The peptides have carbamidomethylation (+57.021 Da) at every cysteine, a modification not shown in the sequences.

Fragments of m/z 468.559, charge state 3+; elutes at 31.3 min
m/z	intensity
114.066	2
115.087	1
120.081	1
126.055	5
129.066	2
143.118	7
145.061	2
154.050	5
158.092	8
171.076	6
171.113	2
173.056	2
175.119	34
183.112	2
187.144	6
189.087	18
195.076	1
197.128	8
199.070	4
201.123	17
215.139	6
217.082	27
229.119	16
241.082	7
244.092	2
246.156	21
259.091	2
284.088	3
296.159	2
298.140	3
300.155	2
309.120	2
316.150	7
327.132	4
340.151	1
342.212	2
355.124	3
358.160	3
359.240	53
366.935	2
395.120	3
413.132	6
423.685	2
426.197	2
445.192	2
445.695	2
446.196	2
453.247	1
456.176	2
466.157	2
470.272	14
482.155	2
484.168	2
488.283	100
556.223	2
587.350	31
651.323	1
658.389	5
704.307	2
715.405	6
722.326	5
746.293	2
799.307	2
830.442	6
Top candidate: SEVEEN[+0.9840]GAVEIAR
Estimated confidence: 0.99
Modifications: deamidation on N6 | Chemical formula: C57H94N16O25 | Theoretical neutral mass: 1402.6576 Da | Share of listed intensity explained: 81% | Bond coverage: 11 of 12 | Protein: cAMP-dependent protein kinase type II-beta regulatory subunit (PRKAR2B, P31323)
Peaks accounted for:
114.066	2	n/a
115.087	1	n/a
120.081	1	n/a
126.055	5	n/a
129.066	2	internal GA
143.118	7	internal AV-CO
145.061	2	internal N[+0.9840]G-CO
154.050	5	n/a
158.092	8	y1-NH3+
171.076	6	n/a
171.113	2	internal AV
173.056	2	internal N[+0.9840]G
175.119	34	y1+
183.112	2	n/a
187.144	6	n/a
189.087	18	a2+
195.076	1	n/a
197.128	8	n/a
199.070	4	b2-H2O+
201.123	17	internal EV-CO
215.139	6	n/a
217.082	27	b2+
229.119	16	internal EV
241.082	7	internal EE-H2O
244.092	2	internal N[+0.9840]GA
246.156	21	y2+
259.091	2	internal EE
284.088	3	n/a
296.159	2	n/a
298.140	3	b3-H2O+
300.155	2	internal AVE
309.120	2	n/a
316.150	7	b3+
327.132	4	n/a
340.151	1	internal EVE-H2O
342.212	2	y3-NH3+
355.124	3	n/a
358.160	3	internal EVE
359.240	53	y3+
366.935	2	n/a
395.120	3	n/a
413.132	6	n/a
423.685	2	n/a
426.197	2	n/a
445.192	2	b4+
445.695	2	n/a
446.196	2	n/a
453.247	1	n/a
456.176	2	n/a
466.157	2	n/a
470.272	14	y4-H2O+
482.155	2	n/a
484.168	2	n/a
488.283	100	y4+
556.223	2	b5-H2O+
587.350	31	y5+
651.323	1	n/a
658.389	5	y6+
704.307	2	n/a
715.405	6	y7+
722.326	5	n/a
746.293	2	n/a
799.307	2	b8-H2O+
830.442	6	y8+

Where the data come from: The sample material stems from Homo sapiens. Enzyme used for proteolysis: trypsin. For these spectra the fragmentation method was HCD.